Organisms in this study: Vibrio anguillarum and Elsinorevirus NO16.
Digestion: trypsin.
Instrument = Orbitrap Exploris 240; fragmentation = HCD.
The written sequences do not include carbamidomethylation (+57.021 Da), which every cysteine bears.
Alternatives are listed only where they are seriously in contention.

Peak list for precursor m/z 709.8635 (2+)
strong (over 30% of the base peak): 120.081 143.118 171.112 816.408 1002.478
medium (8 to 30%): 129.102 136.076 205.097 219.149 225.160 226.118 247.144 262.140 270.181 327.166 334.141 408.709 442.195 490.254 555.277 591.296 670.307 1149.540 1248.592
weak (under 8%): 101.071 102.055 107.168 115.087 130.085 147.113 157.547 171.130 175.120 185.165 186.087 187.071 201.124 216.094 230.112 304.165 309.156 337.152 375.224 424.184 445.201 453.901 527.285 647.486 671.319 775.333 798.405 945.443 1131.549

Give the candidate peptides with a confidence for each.
1. GIVFGEPQTDIDK - 0.99

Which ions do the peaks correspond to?
Q immonium 101.071 | E immonium 102.055 | F immonium 120.081 | y1-H2O 129.102 | y1-NH3 130.085 | a2 143.118 | y1 147.113 | b2 171.112 | internal-GE 187.071 | internal-FG 205.097 | internal-VF-CO 219.149 | internal-PQ 226.118 | internal-QT 230.112 | internal-VF 247.144 | y2 262.140 | b3 270.181 | internal-VFG 304.165 | internal-PQT-H2O 309.156 | internal-PQT 327.166 | internal-FGE 334.141 | y3 375.224 | y7++ 408.709 | internal-PQTD 442.195 | y4 490.254 | internal-PQTDI 555.277 | y5 591.296 | internal-PQTDID 670.307 | y7-H2O 798.405 | y7 816.408 | y8 945.443 | y9 1002.478 | y10 1149.540

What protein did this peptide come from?
Dihydrolipoyl dehydrogenase (lpdA, A0A191W1L6, Vibrio anguillarum), residues 73 to 85.

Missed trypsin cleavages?
Count: 0.

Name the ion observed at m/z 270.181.
At m/z 270.181: b3, corresponding to the first 3 residues (GIV), charge 1+.

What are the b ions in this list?
b2 and b3.